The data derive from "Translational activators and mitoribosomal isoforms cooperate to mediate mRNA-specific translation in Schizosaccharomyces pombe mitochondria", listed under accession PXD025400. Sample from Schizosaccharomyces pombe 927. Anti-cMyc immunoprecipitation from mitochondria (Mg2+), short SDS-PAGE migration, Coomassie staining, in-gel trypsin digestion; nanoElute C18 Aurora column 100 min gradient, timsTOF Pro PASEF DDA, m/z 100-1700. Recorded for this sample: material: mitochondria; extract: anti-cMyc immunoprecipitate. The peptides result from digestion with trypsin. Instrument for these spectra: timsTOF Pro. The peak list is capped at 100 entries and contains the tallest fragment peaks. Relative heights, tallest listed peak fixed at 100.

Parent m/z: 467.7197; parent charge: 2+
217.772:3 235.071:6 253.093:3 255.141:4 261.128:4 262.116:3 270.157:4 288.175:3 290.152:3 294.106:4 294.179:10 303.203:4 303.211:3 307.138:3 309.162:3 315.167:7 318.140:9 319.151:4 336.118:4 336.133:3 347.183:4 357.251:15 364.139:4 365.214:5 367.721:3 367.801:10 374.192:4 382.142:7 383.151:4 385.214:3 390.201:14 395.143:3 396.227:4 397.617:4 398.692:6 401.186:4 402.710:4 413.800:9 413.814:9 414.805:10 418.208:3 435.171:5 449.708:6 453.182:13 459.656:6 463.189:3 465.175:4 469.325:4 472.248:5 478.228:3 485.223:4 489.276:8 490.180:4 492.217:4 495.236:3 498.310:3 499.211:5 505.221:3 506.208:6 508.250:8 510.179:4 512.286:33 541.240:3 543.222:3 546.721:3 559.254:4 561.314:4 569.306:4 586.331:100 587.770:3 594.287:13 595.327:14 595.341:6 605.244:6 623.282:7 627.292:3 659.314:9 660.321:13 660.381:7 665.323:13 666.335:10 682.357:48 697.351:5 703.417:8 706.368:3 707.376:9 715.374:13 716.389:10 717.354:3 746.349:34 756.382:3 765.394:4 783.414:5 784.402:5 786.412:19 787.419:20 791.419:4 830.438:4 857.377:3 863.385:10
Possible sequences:
1. STSM(+15.99)FAFK: 90%
Modified residues: oxidation on M4; Precursor mass error: -1.9 ppm; From protein: Protoporphyrinogen oxidase (hem14, Q10062); Protein's organism: Schizosaccharomyces pombe; Precursor neutral mass: 933.425 Da; Order not shown by the fragments: S1-T2, F7-K8
Fragment ions: 294.179 (y2); 365.214 (y3); 512.286 (y4); 659.314 (y5); 746.349 (y6)